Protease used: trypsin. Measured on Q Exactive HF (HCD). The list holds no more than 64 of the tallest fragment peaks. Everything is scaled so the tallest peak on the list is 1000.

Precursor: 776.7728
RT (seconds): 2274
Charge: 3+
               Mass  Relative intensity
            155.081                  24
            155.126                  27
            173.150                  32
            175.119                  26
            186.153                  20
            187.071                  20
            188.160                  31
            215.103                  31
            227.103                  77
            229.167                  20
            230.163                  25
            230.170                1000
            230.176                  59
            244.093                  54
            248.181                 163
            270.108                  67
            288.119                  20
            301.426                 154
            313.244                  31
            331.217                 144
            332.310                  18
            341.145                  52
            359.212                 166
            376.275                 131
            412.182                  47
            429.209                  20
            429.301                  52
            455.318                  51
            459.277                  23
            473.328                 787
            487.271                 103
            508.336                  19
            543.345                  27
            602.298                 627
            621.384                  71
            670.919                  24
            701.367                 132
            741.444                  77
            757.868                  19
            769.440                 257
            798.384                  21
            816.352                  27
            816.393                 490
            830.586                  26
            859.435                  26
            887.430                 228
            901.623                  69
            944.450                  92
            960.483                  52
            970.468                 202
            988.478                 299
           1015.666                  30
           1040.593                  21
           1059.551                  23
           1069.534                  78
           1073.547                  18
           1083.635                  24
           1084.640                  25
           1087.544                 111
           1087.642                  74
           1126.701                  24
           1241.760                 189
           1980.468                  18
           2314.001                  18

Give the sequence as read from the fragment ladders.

Neutral precursor mass: 2327.297 Da, from m/z 776.7728 at charge 3+.

y ladder as read from the C-terminus, with water plus a proton (19.018) as the base:
y1 376.275: +357.257 = K(+229.16)
y2 473.328: +97.053 = P
y3 830.586: +357.258 = K(+229.16)
y4 901.623: +71.037 = A
y5 1015.666: +114.043 = N
y7 1241.760: +226.094 = possibly E + P
End of the y ladder to MH+: 1086.54 = an unresolved gap

The b series is read from the N-terminus and starts from a proton (1.007):
b1 359.212: +358.205 = E with the terminal +229.16
b2 487.271: +128.059 = Q
b3 602.298: +115.027 = D
b4 701.367: +99.069 = V
b5 816.393: +115.026 = D
b6 887.430: +71.037 = A
b7 988.478: +101.048 = T
b8 1087.544: +99.066 = V

Together the steps give (+229.16)-EQDVDATV{226.094}NAK(+229.16)PK(+229.16), with each open stretch written as its mass.

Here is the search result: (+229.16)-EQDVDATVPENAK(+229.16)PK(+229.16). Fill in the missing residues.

226.094 = PE (calculated 226.095)
Peptide mass: 2327.294 Da (calculated).

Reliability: confident, 99%
Annotation:
y1	376.275
y2	473.328
y3	830.586
y4	901.623
y5	1015.666
y5(2+)	508.336
y7	1241.760
y7(2+)	621.384
y8(2+)	670.919
b1	359.212
b2	487.271
b3	602.298
b4	701.367
b5	816.393
b6	887.430
b7	988.478
b8	1087.544
y2-18	455.318
y6-18	1126.701
b5-18	798.384
b7-18	970.468
b8-18	1069.534
a1	331.217
a2	459.277
a6	859.435
a7	960.483
a8	1059.551
int DA	187.071
int DV	215.103
int PE	227.103
int QD	244.093
int DAT-18	270.108
int DAT	288.119
int PEN	341.145
int PENA	412.182
int AK(+229.16)	429.301
int NAK(+229.16)	543.345
int PENAK(+229.16)	769.440
tag ion	230.170